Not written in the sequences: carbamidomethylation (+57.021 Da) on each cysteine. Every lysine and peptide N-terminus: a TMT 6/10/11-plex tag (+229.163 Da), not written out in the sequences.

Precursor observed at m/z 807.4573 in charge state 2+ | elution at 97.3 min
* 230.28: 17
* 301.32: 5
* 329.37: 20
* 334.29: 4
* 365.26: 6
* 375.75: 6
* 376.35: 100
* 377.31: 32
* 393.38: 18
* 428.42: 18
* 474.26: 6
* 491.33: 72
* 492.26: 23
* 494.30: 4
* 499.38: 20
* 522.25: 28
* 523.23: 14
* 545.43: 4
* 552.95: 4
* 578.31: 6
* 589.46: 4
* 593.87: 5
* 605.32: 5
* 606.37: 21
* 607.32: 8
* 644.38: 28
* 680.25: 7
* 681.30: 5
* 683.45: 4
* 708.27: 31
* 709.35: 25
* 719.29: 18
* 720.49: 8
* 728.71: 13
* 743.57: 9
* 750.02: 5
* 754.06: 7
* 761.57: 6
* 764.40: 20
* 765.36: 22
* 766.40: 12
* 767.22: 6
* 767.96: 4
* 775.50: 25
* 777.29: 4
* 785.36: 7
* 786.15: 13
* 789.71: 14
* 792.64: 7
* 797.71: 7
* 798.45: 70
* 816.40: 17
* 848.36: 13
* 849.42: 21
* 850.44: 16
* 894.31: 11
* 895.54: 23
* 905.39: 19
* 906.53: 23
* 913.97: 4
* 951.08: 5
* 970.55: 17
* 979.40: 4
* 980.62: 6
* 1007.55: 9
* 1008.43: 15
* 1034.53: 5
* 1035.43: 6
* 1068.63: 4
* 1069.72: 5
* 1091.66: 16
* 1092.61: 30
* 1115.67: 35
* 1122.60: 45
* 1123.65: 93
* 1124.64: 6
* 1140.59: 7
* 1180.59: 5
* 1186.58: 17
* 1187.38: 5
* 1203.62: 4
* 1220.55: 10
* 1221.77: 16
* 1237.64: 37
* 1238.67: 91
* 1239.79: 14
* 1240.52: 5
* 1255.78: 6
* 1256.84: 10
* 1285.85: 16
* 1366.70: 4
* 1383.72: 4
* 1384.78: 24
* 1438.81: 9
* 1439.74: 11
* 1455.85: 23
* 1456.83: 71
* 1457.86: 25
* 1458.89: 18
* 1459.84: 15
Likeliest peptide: VVAPSDGDVAVLSR, probability 0.99
Formula: C67[13C]4H121N18[15N]O23 | Theoretical neutral mass: 1612.8987 Da | Precursor error: +0.8 ppm | Backbone bonds with an ion: 9 of 13 | Protein's organism: Paratrimastix pyriformis | Measured neutral mass: 1612.900 Da
Peaks accounted for: b10-H2O = 1122.60, y11 = 1115.67, y6 = 644.38, b1 = 329.37, b3 = 499.38, b2 = 428.42, y12 = 1186.58, y8 = 816.40, b8 = 970.55, y13 = 1285.85, b11-H2O = 1221.77, b13 = 1439.74, b10 = 1140.59, b4-H2O = 578.31, y4 = 474.26, y12+i = 1187.38, y12^2 = 593.87, b9 = 1069.72, a1 = 301.32, b5 = 683.45, y5 = 545.43

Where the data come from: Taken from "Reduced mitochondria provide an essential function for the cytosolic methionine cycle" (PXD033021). The sample originates from Paratrimastix pyriformis. Experimental condition: material: cells; tmt channels: differential centrifugation subcellular fractions (LOPIT). The protease here was trypsin. The fragmentation method was CID, and the measurements were made on Orbitrap Fusion. Fragments were measured at unit resolution, so match them within 0.5 m/z.